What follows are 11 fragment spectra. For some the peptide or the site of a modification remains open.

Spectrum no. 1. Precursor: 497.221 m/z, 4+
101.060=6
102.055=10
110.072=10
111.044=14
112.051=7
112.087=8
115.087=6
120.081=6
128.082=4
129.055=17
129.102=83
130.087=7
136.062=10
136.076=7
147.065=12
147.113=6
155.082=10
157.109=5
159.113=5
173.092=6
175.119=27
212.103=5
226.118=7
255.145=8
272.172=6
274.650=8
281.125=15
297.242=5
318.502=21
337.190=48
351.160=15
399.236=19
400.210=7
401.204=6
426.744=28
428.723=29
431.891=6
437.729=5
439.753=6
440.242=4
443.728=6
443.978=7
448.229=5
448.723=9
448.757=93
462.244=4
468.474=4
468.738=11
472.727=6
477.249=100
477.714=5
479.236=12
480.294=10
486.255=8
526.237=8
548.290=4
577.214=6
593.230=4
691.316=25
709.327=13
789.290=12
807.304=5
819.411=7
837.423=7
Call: no peptide assigned

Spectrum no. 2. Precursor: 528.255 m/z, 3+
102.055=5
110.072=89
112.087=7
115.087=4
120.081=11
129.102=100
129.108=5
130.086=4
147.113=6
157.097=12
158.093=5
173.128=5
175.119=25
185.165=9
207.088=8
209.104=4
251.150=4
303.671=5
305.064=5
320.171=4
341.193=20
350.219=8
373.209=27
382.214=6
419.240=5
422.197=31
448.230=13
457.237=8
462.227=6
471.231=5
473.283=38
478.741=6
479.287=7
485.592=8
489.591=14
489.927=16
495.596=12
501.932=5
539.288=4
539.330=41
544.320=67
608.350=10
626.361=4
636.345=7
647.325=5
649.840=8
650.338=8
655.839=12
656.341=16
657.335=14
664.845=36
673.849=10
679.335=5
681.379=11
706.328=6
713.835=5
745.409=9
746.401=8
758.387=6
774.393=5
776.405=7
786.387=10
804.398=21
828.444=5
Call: not identified

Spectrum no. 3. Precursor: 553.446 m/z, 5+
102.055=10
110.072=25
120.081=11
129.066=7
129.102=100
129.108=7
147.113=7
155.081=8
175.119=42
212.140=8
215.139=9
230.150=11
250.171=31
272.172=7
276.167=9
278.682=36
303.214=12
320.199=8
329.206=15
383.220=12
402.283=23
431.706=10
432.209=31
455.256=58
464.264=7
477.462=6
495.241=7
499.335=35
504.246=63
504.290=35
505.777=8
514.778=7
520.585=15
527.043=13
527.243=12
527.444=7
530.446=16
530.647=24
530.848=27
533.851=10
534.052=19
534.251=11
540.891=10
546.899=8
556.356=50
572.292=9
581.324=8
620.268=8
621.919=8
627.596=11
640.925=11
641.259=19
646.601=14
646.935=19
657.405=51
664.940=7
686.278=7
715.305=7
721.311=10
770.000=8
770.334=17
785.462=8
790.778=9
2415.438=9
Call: none found

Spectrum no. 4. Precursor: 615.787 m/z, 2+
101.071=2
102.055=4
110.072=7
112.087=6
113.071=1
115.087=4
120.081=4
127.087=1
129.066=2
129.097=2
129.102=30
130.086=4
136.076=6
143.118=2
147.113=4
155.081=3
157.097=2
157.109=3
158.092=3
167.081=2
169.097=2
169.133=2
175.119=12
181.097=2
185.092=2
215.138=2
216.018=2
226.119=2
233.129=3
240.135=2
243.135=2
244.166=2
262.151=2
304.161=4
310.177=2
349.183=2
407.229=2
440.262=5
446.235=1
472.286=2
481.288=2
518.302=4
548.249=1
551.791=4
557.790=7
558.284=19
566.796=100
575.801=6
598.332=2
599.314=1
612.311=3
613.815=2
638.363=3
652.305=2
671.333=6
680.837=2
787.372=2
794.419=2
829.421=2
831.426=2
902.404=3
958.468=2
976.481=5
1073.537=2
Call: RGGPISFS[Phospho]SSR (0.50); RGGPIS[Phospho]FSSSR (0.45); RGGPISFSS[Phospho]SR (0.05)
Interpreted peaks under the best match:
* 175.119 = y1
* 262.151 = y2
* 349.183 = y3
* 481.288 = b5
* 157.109 = y1-H2O
* 158.092 = y1-NH3
* 652.305 = y6-H3PO4
* 976.481 = y10-H3PO4
* 958.468 = b10-H3PO4
* 566.796 = precursor-H3PO4²⁺
* 127.087 = GP-CO internal
* 155.081 = GP internal
* 112.087 = immonium R-NH3
* 120.081 = immonium F

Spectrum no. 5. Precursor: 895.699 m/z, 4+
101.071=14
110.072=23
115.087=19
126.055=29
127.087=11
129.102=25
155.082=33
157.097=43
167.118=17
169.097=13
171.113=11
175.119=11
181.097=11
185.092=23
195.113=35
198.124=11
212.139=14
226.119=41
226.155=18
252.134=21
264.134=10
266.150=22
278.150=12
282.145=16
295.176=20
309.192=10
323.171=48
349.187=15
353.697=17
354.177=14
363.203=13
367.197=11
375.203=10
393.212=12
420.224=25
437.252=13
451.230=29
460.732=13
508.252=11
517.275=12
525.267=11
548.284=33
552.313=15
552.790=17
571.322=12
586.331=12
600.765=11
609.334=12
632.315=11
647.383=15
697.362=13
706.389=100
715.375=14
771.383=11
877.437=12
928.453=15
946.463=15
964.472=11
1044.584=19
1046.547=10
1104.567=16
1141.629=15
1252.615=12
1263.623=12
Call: unidentified

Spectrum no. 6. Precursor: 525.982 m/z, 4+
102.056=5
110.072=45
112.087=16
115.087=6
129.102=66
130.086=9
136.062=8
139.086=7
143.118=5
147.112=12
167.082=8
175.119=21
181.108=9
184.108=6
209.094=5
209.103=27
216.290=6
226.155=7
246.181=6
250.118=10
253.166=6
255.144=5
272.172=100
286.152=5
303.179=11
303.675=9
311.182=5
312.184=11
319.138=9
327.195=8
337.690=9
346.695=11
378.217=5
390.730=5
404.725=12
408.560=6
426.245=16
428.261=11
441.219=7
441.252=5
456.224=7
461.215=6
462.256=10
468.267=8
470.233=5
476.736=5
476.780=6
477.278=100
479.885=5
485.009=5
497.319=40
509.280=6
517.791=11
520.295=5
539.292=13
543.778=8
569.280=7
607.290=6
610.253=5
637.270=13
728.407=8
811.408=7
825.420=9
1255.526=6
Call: unknown

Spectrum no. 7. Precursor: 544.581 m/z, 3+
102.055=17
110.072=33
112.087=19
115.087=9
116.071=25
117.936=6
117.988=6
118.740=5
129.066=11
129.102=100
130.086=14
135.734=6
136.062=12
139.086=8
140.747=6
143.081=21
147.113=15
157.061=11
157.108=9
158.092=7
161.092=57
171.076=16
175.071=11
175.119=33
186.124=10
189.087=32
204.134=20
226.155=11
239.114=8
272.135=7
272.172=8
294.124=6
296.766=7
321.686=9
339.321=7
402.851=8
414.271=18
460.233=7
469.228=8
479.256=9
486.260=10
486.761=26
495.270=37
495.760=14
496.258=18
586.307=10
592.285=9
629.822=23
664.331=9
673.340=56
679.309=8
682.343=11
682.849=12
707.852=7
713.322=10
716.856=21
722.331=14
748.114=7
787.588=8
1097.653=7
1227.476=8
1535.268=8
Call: TSSSSDDSKRS[Phospho]PLGK (0.70); TSSSS[Phospho]DDSKRSPLGK (0.20); TSSSSDDS[Phospho]KRSPLGK (0.10)
Interpreted peaks under the best match:
* 147.113 = y1
* 204.134 = y2
* 414.271 = y4
* 722.331 = y13²⁺
* 189.087 = b2
* 129.102 = y1-H2O
* 130.086 = y1-NH3
* 186.124 = y2-H2O
* 586.307 = y11-H3PO4²⁺
* 629.822 = y12-H3PO4²⁺
* 673.340 = y13-H3PO4²⁺
* 713.322 = y13-H2O²⁺
* 716.856 = y14-H3PO4²⁺
* 171.076 = b2-H2O
* 161.092 = a2
* 112.087 = immonium R-NH3

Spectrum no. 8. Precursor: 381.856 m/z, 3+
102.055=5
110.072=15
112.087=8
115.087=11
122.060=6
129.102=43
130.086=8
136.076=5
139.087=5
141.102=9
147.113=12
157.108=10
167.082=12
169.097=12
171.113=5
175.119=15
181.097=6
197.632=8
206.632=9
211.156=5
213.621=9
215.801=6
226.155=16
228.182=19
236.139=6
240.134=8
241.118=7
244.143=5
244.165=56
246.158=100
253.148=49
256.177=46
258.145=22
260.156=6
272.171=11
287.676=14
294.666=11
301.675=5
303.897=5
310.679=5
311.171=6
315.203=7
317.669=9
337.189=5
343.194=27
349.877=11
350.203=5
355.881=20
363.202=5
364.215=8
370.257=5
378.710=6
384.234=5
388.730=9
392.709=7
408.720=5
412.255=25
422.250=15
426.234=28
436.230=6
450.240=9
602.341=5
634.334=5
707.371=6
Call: no reliable match

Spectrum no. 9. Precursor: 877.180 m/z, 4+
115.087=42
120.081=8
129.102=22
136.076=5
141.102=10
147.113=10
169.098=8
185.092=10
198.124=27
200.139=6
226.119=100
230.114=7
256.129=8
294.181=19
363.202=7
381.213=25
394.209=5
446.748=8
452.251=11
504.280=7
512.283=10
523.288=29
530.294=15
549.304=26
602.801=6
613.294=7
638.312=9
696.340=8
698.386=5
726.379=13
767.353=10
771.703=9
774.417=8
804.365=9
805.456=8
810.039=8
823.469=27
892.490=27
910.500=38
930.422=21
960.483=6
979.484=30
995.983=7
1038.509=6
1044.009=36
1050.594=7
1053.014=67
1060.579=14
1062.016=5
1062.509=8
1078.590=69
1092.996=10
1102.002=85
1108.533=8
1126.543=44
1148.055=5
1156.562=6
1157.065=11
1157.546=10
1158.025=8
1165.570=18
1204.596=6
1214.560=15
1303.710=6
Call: AKTQTPPVSPAPQPTEERLPSS[Phospho]PVYEDAASFK (0.75); AKTQTPPVSPAPQPTEERLPS[Phospho]SPVYEDAASFK (0.15); AKTQTPPVSPAPQPT[Phospho]EERLPSSPVYEDAASFK (0.05)
Interpreted peaks under the best match:
* 147.113 = y1
* 294.181 = y2
* 381.213 = y3
* 452.251 = y4
* 523.288 = y5
* 638.312 = y6
* 767.353 = y7
* 930.422 = y8
* 1126.543 = y10
* 1102.002 = y19²⁺
* 1214.560 = y21²⁺
* 810.039 = y21³⁺
* 200.139 = b2
* 530.294 = b5
* 823.469 = b8
* 910.500 = b9
* 504.280 = b10²⁺
* 1078.590 = b11
* 1303.710 = b13
* 129.102 = y1-H2O
* 363.202 = y3-H2O
* 1108.533 = y10-H2O
* 1053.014 = y19-H3PO4²⁺
* 1092.996 = y19-H2O²⁺
* 1165.570 = y21-H3PO4²⁺
* 512.283 = b5-H2O
* 805.456 = b8-H2O
* 892.490 = b9-H2O
* 446.748 = b9-H2O²⁺
* 1060.579 = b11-H2O
* 1050.594 = a11
* 141.102 = PA-CO internal
* 169.098 = PA internal
* 185.092 = SP internal
* 198.124 = PQ-CO internal
* 226.119 = PQ internal
* 230.114 = TQ internal
* 256.129 = SPA internal
* 394.209 = PAPQ internal
* 549.304 = PPVSPA internal
* 613.294 = PTEER internal
* 726.379 = PTEERL internal
* 120.081 = immonium F
* 136.076 = immonium Y

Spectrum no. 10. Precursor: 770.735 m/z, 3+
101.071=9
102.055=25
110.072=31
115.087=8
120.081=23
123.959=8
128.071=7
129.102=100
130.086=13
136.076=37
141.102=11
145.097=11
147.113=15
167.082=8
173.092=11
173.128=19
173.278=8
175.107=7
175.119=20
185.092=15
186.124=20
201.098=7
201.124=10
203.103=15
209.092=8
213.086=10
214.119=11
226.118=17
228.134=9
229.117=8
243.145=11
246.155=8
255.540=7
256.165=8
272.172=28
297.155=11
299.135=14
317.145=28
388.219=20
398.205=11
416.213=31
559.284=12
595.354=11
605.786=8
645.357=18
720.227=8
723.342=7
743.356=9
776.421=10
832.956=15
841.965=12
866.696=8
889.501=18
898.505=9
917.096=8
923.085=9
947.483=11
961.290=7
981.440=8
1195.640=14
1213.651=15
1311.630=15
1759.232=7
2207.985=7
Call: no reliable match

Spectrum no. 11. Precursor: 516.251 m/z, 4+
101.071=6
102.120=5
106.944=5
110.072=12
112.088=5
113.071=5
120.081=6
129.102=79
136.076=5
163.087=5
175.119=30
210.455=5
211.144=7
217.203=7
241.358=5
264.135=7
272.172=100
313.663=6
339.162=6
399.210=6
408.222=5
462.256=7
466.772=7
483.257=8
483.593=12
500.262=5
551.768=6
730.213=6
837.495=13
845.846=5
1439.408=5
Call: no peptide assigned

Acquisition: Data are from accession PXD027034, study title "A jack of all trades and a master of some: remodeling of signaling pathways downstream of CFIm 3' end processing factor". Source organism: Homo sapiens. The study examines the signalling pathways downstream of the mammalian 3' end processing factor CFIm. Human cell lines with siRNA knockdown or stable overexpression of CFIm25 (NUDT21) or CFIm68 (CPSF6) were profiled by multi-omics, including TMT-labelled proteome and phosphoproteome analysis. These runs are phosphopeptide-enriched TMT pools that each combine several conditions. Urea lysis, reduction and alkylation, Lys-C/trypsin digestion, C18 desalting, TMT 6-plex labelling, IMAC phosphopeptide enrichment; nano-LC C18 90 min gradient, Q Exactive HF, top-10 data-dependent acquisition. The instrument was Q Exactive HF.